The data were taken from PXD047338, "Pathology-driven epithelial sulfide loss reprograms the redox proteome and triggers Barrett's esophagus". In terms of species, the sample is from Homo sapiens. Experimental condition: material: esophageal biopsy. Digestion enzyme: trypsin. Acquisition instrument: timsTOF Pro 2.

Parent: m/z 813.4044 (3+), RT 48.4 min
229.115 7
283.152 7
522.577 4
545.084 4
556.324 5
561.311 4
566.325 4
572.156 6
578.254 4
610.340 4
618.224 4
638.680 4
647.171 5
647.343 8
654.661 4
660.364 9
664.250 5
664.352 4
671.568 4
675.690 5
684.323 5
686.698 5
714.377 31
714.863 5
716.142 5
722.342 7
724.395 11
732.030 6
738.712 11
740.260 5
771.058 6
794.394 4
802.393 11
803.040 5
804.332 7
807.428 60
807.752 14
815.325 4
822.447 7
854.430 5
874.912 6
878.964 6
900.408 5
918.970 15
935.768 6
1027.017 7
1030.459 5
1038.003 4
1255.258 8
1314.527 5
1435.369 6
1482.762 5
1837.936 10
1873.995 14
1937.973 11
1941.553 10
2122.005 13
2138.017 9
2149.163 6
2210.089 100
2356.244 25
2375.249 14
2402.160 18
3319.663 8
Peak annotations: 566.33 = y9 2+; 660.36 = y11 2+; 724.40 = y12 2+; 918.97 = y15 2+; 1937.97 = y16; 2210.09 = y19; 229.12 = b2; 2122.01 = y18-NH3
Likeliest peptide: EVASNTEM[+15.9949]IQTSKTEITDLRR
Chance of being right: 0.90
Theoretical neutral mass: 2437.2119 Da
Precursor error: -8.4 ppm
Matched intensity: 27%
From protein: Keratin, type I cytoskeletal 15 (KRT15, P19012)
Observed mass: 2437.191 Da